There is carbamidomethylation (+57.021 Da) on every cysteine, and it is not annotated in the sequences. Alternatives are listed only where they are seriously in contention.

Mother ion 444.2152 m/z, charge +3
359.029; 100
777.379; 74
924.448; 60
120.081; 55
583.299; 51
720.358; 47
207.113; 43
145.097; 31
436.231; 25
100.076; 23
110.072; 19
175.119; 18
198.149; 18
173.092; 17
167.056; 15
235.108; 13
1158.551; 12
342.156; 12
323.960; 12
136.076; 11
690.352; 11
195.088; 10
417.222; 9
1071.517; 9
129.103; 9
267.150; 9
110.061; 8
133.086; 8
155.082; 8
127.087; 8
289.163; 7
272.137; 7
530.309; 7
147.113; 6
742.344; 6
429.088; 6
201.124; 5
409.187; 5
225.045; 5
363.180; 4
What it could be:
1) ATSFFGHFFNR 0.99
Modified residues: none
Chemical formula: C64H83N17O15
Calculated mass: 1329.6255 Da
From protein: SED5-binding protein 2 (SFB2, P53953)
Position in protein: 524-534
Precursor neutral mass: 1329.624 Da
Ions assigned:
  110.07 H immonium
  120.08 F immonium
  145.10 a2
  155.08 b2-H2O
  173.09 b2
  175.12 y1
  195.09 int. GH
  207.11 int. SF-CO
  235.11 int. SF
  272.14 y2-NH3
  289.16 y2
  342.16 int. FGH
  409.19 int. FFN
  436.23 y3
  583.30 y4
  720.36 y5
  777.38 y6
  924.45 y7
  1071.52 y8
  1158.55 y9

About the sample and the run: Species in the dataset: Chlamydomonas reinhardtii and Saccharomyces cerevisiae. The study asks how the ER membrane protein Ema19 affects the fate of mitochondrial precursor proteins that fail to be imported in yeast. Recorded for this sample: material: cell lysate; medium: full medium with 2% glucose; extract: GFP-Trap co-immunoprecipitation, on-bead tryptic digest. Enzyme: trypsin. The measurements were made on Q Exactive HF. Fragment m/z values are singly charged equivalents where a charge could be assigned, and as recorded otherwise.